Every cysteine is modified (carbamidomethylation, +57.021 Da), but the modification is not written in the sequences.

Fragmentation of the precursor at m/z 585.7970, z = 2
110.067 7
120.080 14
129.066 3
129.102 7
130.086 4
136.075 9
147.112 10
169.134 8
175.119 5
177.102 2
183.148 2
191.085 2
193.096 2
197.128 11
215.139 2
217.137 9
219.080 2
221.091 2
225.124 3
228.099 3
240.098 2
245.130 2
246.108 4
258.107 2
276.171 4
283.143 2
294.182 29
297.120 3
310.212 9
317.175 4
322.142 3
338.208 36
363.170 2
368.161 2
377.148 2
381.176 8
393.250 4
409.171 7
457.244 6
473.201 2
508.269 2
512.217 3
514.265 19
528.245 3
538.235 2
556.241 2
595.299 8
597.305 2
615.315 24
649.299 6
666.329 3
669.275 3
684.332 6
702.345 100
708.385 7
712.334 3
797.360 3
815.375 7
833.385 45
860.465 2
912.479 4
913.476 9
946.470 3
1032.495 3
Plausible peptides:
* (-17.03)-QLLMSTGYFK (99%)
PTMs: cyclisation to pyroglutamate on the N-terminus | Explained intensity: 77% | Backbone bonds with an ion: 8 of 9 | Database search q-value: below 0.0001 | Order taken from the database: Q1-L2
Interpreted peaks:
702.345 → y6
833.385 → y7
338.208 → b3
294.182 → y2
615.315 → y5
514.265 → y4
120.080 → imm F
197.128 → a2
147.112 → y1
217.137 → int LM-CO
136.075 → imm Y
310.212 → a3
129.102 → y1-H2O
815.375 → y7-H2O
409.171 → int STGY
457.244 → y3
684.332 → y6-H2O
130.086 → y1-NH3
246.108 → int STG
276.171 → y2-H2O
228.099 → int STG-H2O
946.470 → y8
322.142 → int TGY
225.124 → b2
377.148 → int MSTG
193.096 → int GY-CO
597.305 → y5-H2O
245.130 → int LM
368.161 → int GYF
191.085 → int MS-CO
219.080 → int MS
221.091 → int GY

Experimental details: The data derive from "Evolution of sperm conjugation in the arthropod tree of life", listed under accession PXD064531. Recorded for this sample: organism: Cuerna striata; material: spermatostyles (pooled from several males); extract: SDS-PAGE gel slice, in-gel tryptic digest; fraction: gel slice 2. Digestion: trypsin. Mass spectrometer used: Orbitrap Fusion Lumos.